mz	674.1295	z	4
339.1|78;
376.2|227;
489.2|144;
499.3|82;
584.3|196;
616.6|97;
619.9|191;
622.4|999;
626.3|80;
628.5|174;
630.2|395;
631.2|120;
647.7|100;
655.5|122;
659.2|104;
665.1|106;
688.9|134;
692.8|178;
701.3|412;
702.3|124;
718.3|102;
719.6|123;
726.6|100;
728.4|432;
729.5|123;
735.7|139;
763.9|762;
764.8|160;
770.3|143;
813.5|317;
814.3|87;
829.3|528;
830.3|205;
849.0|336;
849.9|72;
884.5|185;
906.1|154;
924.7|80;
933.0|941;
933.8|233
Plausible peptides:
1) LASEAK(tmt)PAAVAAENEEIGSHIK(tmt), 99%
Formula: C112[13C]8H199N29[15N]2O38 | Share of listed intensity explained: 67% | Protein match: Talin-1 (TLN1, Q9Y490) | Location: 1896-1917 | Species: Homo sapiens | Stretches of unproven order: L1-K6, N14-E16, G18-S19
Peak annotations:
376.2	y1
489.2	y2
626.3	y3
770.3	y5
628.5	y9^2
692.8	y10^2
728.4	y11^2
763.9	y12^2
813.5	y13^2
849.0	y14^2
884.5	y15^2
933.0	y16^2
622.4	y16^3
829.3	b6
499.3	b8^2
619.9	b11^2
655.5	b12^2
906.1	b16^2
830.3	b6 M+1

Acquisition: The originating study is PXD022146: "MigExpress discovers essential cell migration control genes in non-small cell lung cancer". The biological material was derived from Homo sapiens. Sample conditions: material: cultured cells (cell lysate); medium: RPMI with 10% FBS. The proteins were cleaved with trypsin. Tandem mass spectra were obtained on Orbitrap Fusion Lumos by means of CID fragmentation. Fragments were measured at unit resolution, so match them within 0.5 m/z.